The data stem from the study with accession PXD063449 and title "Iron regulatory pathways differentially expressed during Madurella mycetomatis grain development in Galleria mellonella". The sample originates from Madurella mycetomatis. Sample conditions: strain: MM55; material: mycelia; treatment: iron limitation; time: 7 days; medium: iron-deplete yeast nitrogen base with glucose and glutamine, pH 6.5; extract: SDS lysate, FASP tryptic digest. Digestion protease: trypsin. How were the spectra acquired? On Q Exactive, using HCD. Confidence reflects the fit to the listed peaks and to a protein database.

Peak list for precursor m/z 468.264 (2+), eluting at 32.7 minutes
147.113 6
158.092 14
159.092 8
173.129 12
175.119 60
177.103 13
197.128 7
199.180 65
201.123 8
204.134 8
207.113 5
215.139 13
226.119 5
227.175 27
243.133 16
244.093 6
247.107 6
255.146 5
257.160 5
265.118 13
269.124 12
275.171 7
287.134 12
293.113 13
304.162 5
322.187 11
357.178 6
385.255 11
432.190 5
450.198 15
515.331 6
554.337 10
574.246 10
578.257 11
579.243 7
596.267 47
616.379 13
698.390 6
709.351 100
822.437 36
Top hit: ILIEYER (confident)
Formula: C43H70N10O13
Monoisotopic mass: 934.5124 Da
Explained intensity: 71%
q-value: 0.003
From protein: Putative sterigmatocystin biosynthesis peroxidase stcC (MMYC01_207222, A0A175VYS0)
Precursor neutral mass: 934.513 Da
Order taken from the database: E4-Y5
Peaks accounted for: 175.12 y1 | 304.16 y2 | 596.27 y4 | 709.35 y5 | 822.44 y6 | 227.18 b2 | 158.09 y1-NH3 | 287.13 y2-NH3 | 450.20 y3-NH3 | 578.26 y4-H2O | 579.24 y4-NH3 | 199.18 a2 | 215.14 int IE-CO | 243.13 int IE | 265.12 int EY-CO | 293.11 int EY